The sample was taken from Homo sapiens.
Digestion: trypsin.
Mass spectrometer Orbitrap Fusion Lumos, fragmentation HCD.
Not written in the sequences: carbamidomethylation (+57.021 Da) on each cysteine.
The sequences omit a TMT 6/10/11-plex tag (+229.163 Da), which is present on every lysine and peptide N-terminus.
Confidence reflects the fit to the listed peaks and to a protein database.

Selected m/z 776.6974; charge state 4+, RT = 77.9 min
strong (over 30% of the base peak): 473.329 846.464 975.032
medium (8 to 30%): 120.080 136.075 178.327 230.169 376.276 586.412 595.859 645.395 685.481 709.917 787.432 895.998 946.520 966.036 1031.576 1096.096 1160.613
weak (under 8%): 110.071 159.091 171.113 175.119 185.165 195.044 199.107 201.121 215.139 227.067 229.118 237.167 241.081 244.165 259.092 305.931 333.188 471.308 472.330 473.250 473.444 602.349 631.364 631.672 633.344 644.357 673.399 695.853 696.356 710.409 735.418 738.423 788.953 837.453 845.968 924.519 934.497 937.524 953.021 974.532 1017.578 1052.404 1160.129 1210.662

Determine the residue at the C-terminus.
Residue: lysine (K).

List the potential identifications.
SGSATLSKVEGTDVTGIEEVVIPK
Certainty: 0.99

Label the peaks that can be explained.
171.11  internal-GI
215.14  internal-TL
229.12  internal-VE
230.17  intact tag
237.17  y2++
241.08  internal-EE-H2O
259.09  internal-EE
376.28  y1
473.33  y2
586.41  y3
595.86  b8++
633.34  b5
645.40  b9++
685.48  y4
709.92  b10++
738.42  b11++
788.95  b12++
837.45  b13-H2O++
846.46  b13++
896.00  b14++
937.52  b15-H2O++
946.52  b15++
966.04  b16-H2O++
975.03  b16++
1031.58  b17++
1096.10  b18++
1160.61  b19++

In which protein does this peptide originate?
Small ribosomal subunit protein mS39 (PTCD3, Q96EY7), residues 38 to 61.

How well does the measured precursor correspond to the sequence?
Theoretical m/z = 776.6981, thus error = -0.9 ppm.